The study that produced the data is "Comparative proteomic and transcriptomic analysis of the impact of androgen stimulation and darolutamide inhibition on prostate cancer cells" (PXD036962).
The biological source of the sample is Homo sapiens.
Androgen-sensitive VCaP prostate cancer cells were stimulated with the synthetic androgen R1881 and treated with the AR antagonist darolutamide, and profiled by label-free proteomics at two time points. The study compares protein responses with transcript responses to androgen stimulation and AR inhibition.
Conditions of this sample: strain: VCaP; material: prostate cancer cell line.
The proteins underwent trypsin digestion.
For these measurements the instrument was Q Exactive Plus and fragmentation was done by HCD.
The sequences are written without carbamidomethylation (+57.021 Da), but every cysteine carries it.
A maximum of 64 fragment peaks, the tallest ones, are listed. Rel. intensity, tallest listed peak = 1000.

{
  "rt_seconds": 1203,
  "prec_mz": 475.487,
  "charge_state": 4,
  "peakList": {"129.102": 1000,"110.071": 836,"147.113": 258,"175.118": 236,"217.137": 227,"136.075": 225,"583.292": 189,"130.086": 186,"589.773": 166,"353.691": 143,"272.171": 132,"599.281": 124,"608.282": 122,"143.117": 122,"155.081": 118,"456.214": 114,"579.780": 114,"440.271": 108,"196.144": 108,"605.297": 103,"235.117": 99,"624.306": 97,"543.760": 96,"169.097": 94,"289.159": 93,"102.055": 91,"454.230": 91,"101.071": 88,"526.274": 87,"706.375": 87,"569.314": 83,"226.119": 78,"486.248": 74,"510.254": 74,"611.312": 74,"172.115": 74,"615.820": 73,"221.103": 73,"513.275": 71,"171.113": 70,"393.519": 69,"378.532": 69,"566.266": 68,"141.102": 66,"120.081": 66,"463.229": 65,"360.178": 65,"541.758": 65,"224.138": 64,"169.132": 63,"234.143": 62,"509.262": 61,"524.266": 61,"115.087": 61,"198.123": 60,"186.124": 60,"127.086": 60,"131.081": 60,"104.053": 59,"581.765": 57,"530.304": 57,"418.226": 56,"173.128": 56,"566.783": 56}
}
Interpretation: (fo)-DVKPHNVM(ox)IDHEHRK (80%)
Neutral mass: 1897.919 Da
Interpreted peaks: [(129.102, "y1-H2O"), (110.071, "immonium H"), (147.113, "y1"), (130.086, "y1-NH3"), (353.691, "y5(2+)"), (440.271, "y3"), (605.297, "b5"), (102.055, "immonium E"), (706.375, "y5"), (569.314, "y4"), (510.254, "y12(3+)"), (360.178, "b6(2+)"), (104.053, "immonium M")]